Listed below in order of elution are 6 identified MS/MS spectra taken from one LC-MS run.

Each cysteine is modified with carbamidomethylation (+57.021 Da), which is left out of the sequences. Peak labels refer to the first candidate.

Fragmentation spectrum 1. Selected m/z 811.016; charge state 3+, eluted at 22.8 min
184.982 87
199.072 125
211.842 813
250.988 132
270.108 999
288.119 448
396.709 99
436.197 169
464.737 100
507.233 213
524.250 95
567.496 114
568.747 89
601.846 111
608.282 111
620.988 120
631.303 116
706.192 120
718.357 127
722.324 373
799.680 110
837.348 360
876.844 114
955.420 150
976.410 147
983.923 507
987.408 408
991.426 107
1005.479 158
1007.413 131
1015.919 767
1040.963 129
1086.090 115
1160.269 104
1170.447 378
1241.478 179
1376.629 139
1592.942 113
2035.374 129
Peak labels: y3 +NM[Oxidation]R at 436.197, y4 +A at 507.233, y5 +T at 608.282, y6 +N at 722.324, y7 +D at 837.348, y9 +DW[Dioxidation] at 1170.447, y10 +A at 1241.478, y17^2 at 987.408, y18^2 +G at 1015.919, b3 +ASE at 288.119, b10 at 1005.479, b13^2 +GQA at 631.303, b14 +D at 1376.629, y8-CH4SO at 991.426, y18-CH4SO^2 at 983.923, y18-NH3^2 at 1007.413, b3-H2O at 270.108
ID: ASELGPQHGQGQADW[Dioxidation]DNTANM[Oxidation]R
Confidence: probable
Not ruled out: none

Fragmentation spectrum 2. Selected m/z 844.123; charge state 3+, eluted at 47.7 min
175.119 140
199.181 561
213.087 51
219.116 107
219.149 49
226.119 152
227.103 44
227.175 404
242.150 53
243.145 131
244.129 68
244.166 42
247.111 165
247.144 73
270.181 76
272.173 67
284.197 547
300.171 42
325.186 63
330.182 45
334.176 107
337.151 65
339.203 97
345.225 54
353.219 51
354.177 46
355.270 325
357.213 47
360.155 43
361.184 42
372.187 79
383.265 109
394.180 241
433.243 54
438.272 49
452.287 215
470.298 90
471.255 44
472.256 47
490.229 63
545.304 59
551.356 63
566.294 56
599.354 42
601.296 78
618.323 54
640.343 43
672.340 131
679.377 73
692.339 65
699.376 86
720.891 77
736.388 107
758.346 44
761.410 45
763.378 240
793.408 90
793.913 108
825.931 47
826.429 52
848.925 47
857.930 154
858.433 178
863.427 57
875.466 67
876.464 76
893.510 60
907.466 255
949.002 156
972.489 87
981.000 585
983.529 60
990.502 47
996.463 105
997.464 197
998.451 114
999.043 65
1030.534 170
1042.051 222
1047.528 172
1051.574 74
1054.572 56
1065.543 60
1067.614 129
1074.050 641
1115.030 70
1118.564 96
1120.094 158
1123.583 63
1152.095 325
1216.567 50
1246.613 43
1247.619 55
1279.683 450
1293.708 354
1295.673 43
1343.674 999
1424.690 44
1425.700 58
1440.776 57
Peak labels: y1 +R at 175.119, y3 +VA at 345.225, y5 +AE at 545.304, y6 +M[Oxidation] at 692.339, y7 +A at 763.378, y8 +I at 876.464, y9 +N at 990.502, y10 +G at 1047.528, y11 +A at 1118.564, y13 +GA at 1246.613, y14 +P at 1343.674, y14^2 at 672.340, y15^2 +K at 736.388, y16^2 +N at 793.408, y17^2 +E at 857.930, y18^2 +V at 907.466, y19^2 +F at 981.000, y20^2 +V at 1030.534, y21^2 +S at 1074.050, y22^2 +V at 1123.583, y23^2 +G at 1152.095, b2 +LL at 227.175, b3 +G at 284.197, b4 +V at 383.265, b5 +S at 470.298, y7-CH4SO at 699.376, y9-H2O at 972.489, y10-CH4SO at 983.529, y14-CH4SO at 1279.683, y14-CH4SO^2 at 640.343, y16-CH4SO^2 at 761.410, y17-CH4SO^2 at 825.931, y17-H2O^2 at 848.925, y18-CH4SO^2 at 875.466, y19-CH4SO^2 at 949.002, y21-CH4SO^2 at 1042.051, y21-NH3^2 at 1065.543, y23-CH4SO^2 at 1120.094, b5-H2O at 452.287, b6-H2O at 551.356, a2 at 199.181, a4 at 355.270, VF-CO internal at 219.149, PGA internal at 226.119, NK internal at 243.145, GVS internal at 244.129, VF internal at 247.144, LGV internal at 270.181, SVF internal at 334.176, PGAAG internal at 354.177, LGVS internal at 357.213, ENK internal at 372.187, VSVF internal at 433.243, VENK internal at 471.255, FVEN internal at 490.229, y16^2 M+1 at 793.913, y17-CH4SO^2 M+1 at 826.429, y17^2 M+1 at 858.433, y13 M+1 at 1247.619
ID: LLGVSVFVENKPGAAGNIAM[Oxidation]AEVAR isolated at M+1
Confidence: secure
Not ruled out: none

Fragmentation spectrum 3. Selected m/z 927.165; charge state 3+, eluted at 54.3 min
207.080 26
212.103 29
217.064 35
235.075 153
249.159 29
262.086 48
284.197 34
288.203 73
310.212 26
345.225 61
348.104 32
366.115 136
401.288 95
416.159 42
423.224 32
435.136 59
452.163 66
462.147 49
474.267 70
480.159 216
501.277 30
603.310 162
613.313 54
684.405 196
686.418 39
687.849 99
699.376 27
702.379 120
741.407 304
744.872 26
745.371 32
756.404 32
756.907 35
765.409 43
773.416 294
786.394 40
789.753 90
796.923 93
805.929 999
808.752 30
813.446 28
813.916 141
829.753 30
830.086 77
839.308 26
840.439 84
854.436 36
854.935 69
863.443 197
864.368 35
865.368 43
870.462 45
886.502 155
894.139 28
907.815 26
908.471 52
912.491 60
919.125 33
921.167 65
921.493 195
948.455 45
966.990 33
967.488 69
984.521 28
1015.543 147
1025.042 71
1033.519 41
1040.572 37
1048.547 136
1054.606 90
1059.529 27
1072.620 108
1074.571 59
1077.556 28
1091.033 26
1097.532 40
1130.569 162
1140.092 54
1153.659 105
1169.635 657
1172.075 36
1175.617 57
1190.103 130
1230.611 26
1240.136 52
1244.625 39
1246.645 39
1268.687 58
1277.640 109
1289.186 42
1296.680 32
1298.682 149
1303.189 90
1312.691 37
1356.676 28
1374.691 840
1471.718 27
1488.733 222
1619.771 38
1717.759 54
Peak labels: y2 +LR at 288.203, y3 +I at 401.288, y6 +GPE at 684.405, y7 +E at 813.446, y9 +LN at 1040.572, y10 +I at 1153.659, y11 +D at 1268.687, y13^2 +GR at 741.407, y14^2 +E at 805.929, y15^2 +N[Deamidated] at 863.443, y24^3 at 894.139, b3 +VAL at 284.197, b10 at 1054.606, b11 +N[Deamidated] at 1169.635, b12 +E at 1298.682, b14^2 +GR at 756.404, b15^2 +D at 813.916, b16^2 +I at 870.462, b19^2 +LNE at 1048.547, b22^2 +GPE at 1190.103, b23^2 +I at 1246.645, b24^2 +L at 1303.189, y14-H2O^2 at 796.923, y15-H2O^2 at 854.436, y15-NH3^2 at 854.935, y18-NH3^2 at 1025.042, y19-NH3^2 at 1074.571, y20-NH3^2 at 1140.092, y21-NH3^2 at 1175.617, y22-NH3^2 at 1240.136, y23-NH3^2 at 1296.680, parent-H2O^3 at 921.167, parent-NH3^3 at 921.493, b14^2 M+1 at 756.907
ID: VALEAMVLARN[Deamidated]EGRDILNEGPEILR
Confidence: secure
Not ruled out: none

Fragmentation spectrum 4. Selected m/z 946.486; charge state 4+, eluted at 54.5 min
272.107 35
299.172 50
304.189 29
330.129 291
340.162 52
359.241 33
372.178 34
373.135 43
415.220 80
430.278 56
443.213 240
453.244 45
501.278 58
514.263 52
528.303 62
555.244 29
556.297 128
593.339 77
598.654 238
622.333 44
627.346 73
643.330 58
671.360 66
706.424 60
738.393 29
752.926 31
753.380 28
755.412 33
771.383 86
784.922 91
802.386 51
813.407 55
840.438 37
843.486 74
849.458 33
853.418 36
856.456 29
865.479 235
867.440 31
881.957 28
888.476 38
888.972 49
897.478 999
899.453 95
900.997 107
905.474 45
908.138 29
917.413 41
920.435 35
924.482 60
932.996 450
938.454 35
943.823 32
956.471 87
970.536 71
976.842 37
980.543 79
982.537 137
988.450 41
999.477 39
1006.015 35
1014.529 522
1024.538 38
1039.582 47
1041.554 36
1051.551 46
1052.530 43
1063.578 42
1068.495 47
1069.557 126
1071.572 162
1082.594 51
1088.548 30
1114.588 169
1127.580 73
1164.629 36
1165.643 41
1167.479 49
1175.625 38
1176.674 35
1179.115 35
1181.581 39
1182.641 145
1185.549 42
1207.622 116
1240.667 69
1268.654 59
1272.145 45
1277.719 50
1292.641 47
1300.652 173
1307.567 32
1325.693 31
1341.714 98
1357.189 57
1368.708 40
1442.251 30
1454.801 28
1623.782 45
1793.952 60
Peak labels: y3 +ALR at 359.241, y4 +A at 430.278, y5 +Y at 593.339, y6 +L at 706.424, y7 +H at 843.486, y8 +H at 980.543, y9 +M[Oxidation] at 1127.580, y10 +L at 1240.667, y11 +T at 1341.714, y11^2 at 671.360, y12 +I at 1454.801, y13^2 +N at 784.922, y15 +PQ at 1793.952, y15^2 at 897.478, y15^3 at 598.654, y16^2 +A at 932.996, y16^3 at 622.333, y17^2 +Y at 1014.529, y19^2 +SL at 1114.588, y20^2 +E at 1179.115, y21^2 +G at 1207.622, y22^2 +E at 1272.145, y23^2 +G at 1300.652, y23^3 at 867.440, y24^2 +I at 1357.189, y26^2 +GL at 1442.251, b3 +AEE at 330.129, b4 +I at 443.213, b5 +L at 556.297, b6 +S at 643.330, b7 +Q at 771.383, b8 +Q at 899.453, b9 +G at 956.471, b10 +L at 1069.557, b11 +I at 1182.641, b13 +GE at 1368.708, y9-CH4SO at 1063.578, y11-CH4SO at 1277.719, y13-CH4SO^2 at 752.926, y14-NH3^2 at 840.438, y15-CH4SO^2 at 865.479, y15-H2O^2 at 888.476, y15-NH3^2 at 888.972, y16-CH4SO^2 at 900.997, y16-NH3^2 at 924.482, y17-CH4SO^2 at 982.537, y17-NH3^2 at 1006.015, y19-CH4SO^2 at 1082.594, y21-CH4SO^2 at 1175.625, y23-CH4SO^2 at 1268.654, b7-H2O at 753.380, b9-H2O at 938.454, b10-H2O at 1051.551, b10-NH3 at 1052.530, b11-H2O at 1164.629, b16-H2O at 1623.782, a4 at 415.220, a5 at 528.303, a10 at 1041.554, QGL internal at 299.172, PQN internal at 340.162, EEI internal at 372.178, GEGE internal at 373.135, PQNI internal at 453.244
ID: AEEILSQQGLIGEGESLYAPQNITLM[Oxidation]HHLYAALR isolated at M+1
Confidence: secure
Not ruled out: none

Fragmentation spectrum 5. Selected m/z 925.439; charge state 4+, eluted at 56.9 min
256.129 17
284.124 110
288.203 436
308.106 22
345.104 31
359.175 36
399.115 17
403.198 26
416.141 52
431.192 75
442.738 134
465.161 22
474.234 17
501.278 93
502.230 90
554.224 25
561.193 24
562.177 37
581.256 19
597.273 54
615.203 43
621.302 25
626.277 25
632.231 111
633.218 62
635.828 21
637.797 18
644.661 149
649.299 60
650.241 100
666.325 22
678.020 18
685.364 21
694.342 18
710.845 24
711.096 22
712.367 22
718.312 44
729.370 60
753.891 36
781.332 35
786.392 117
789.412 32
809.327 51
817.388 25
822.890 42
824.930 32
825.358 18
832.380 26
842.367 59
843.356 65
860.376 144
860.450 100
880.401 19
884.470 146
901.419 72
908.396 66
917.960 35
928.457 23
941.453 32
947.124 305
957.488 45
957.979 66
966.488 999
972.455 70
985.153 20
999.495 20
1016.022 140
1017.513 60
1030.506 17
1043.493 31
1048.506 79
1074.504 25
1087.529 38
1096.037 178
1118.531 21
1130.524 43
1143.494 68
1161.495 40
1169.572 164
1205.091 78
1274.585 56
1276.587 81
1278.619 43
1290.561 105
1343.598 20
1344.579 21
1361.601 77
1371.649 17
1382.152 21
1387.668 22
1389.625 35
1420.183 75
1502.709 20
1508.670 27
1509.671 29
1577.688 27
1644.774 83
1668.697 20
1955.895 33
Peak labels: y2 +LR at 288.203, y7 at 884.470, y7^2 at 442.738, y8 +N[Deamidated] at 999.495, y11^2 +ALS at 635.828, y12^2 +V at 685.364, y13^2 +H at 753.891, y14^2 +A at 789.412, y15^2 +A at 824.930, y16^2 +A at 860.450, y17^2 +D at 917.960, y18^2 +P at 966.488, y18^3 at 644.661, y19^2 +V at 1016.022, y20^2 +C at 1096.037, y21^2 +F at 1169.572, y22^2 +A at 1205.091, y23^2 +F at 1278.619, y25^2 +GE at 1371.649, y26^2 +P at 1420.183, y26^3 at 947.124, b4 at 465.161, b6 +NA at 650.241, b8 +PI at 860.376, b11 +PGE at 1143.494, b12 +F at 1290.561, b13 +A at 1361.601, b14 +F at 1508.670, b15 +C at 1668.697, y18-H2O^2 at 957.488, y18-NH3^2 at 957.979, y20-NH3^2 at 1087.529, b5-H2O at 561.193, b5-NH3 at 562.177, b6-H2O at 632.231, b6-NH3 at 633.218, b8-H2O at 842.367, b8-NH3 at 843.356, b13-H2O at 1343.598, b13-NH3 at 1344.579, a8 at 832.380, PGE internal at 284.124, FC internal at 308.106, N[Deamidated]DN internal at 345.104, N[Deamidated]DNA internal at 416.141, PGEF internal at 431.192, PGEFA internal at 502.230, PGEFAF internal at 649.299, b14 M+1 at 1509.671
ID: SFN[Deamidated]DNAPIPGEFAFCVPDAAAHVALSN[Deamidated]NRNPDLR
Confidence: probable
Not ruled out: none

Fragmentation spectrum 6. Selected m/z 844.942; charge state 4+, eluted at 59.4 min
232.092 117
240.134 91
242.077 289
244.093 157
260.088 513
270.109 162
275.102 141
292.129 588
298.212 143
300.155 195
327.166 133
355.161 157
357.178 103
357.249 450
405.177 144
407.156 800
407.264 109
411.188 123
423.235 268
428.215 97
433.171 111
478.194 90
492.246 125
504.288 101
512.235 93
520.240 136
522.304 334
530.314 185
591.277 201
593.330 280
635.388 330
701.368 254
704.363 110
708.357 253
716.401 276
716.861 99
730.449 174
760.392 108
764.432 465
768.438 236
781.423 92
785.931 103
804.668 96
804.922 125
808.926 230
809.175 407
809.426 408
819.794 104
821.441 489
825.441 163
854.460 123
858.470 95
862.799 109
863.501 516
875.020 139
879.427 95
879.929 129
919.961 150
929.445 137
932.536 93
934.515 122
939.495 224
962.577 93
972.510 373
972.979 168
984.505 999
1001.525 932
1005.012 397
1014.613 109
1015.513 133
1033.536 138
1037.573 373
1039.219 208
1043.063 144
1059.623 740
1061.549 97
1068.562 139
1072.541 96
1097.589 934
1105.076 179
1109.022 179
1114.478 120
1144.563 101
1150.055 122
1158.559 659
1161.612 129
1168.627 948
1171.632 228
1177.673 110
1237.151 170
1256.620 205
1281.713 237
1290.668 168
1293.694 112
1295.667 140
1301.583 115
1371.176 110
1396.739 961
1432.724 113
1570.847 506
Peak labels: y3 +FTR at 423.235, y4 +V at 522.304, y5 +I at 635.388, y6 +E at 764.432, y7 +V at 863.501, y8 +V at 962.577, y9 +P at 1059.623, y9^2 at 530.314, y14 at 1570.847, y14^2 at 785.931, y15^2 +H at 854.460, y19^2 at 1037.573, y23^3 at 819.794, y27^3 at 972.510, y28^3 +S at 1001.525, y29^3 +L at 1039.219, b3 +DGS at 260.088, b22^2 at 1109.022, b23^2 +V at 1158.559, b25^2 +PV at 1256.620, y4-H2O at 504.288, b3-H2O at 242.077, b4-H2O at 355.161, b23-NH3^2 at 1150.055, a3 at 232.092, PEEGV internal at 512.235
ID: DGSLSVEDDGRGIPVGIHPEEGVPVVEIVFTR isolated at M+2
Confidence: secure
Not ruled out: none

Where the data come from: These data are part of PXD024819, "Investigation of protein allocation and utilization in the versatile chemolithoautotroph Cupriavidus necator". Organism(s): Cupriavidus necator H16. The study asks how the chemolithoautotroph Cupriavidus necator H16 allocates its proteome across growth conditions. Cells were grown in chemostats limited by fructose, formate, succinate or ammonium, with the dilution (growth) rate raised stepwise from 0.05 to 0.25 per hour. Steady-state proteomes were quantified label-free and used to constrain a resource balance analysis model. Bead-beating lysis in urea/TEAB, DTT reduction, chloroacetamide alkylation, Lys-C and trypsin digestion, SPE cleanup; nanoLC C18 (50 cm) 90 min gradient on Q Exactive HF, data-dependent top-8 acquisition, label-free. Recorded for this sample: strain: H16 (DSM 428); genome: GCA_000009285.2; material: whole cells; setting: chemostat steady state; medium: minimal medium, ammonium limitation (fructose carbon source); dilution rate: 0.25 per hour. The protease here was trypsin. Mass spectrometer Q Exactive HF, fragmentation HCD.